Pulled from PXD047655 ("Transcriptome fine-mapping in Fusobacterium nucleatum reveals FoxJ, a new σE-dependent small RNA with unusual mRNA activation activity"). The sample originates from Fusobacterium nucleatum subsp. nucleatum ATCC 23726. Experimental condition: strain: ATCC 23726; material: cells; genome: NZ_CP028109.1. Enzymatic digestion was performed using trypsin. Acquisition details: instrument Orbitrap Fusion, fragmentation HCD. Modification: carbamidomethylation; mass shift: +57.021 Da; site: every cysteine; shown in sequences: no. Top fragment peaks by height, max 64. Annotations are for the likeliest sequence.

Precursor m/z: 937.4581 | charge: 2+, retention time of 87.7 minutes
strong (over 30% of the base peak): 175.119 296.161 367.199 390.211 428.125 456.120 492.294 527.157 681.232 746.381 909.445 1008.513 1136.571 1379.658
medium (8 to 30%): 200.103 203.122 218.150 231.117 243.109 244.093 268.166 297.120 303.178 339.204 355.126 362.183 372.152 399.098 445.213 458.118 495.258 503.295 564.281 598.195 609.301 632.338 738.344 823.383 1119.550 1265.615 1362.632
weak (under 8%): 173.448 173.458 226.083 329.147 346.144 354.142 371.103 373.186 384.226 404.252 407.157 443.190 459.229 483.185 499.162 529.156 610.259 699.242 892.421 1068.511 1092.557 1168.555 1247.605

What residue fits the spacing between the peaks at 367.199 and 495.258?
Delta = 128.059; match: glutamine (Q) (residue mass 128.059).

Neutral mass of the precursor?
Subtract 1.00728 from the m/z and multiply the result by 2: 1872.902 Da.

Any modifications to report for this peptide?
Yes, this peptide has cyclisation to pyroglutamate on the N-terminus.

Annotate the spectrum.
- y1, 175.119
- int(AQ), 200.103
- int(NE-H2O), 226.083
- int(QN), 243.109
- int(NE), 244.093
- a3, 268.166
- b3, 296.161
- y2, 303.178
- a4, 339.204
- int(QNE-H2O), 354.142
- b4, 367.199
- int(QNE), 372.152
- y3-NH3, 373.186
- int(ALAQ), 384.226
- y3, 390.211
- int(YNE), 407.157
- int(AQNE), 443.190
- b5, 495.258
- y4, 503.295
- b6, 609.301
- y5, 632.338
- b7, 738.344
- y6, 746.381
- y7-NH3, 892.421
- y7, 909.445
- y8, 1008.513
- y9-NH3, 1119.550
- y9, 1136.571
- y10-H2O, 1247.605
- y10, 1265.615
- y11-NH3, 1362.632
- y11, 1379.658

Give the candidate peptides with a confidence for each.
[Gln->pyro-Glu]-QALAQNEQVYNELSQR, 99%

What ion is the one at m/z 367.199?
The ion b4 accounts for m/z 367.199: the first 4 residues (QALA), charge 1+.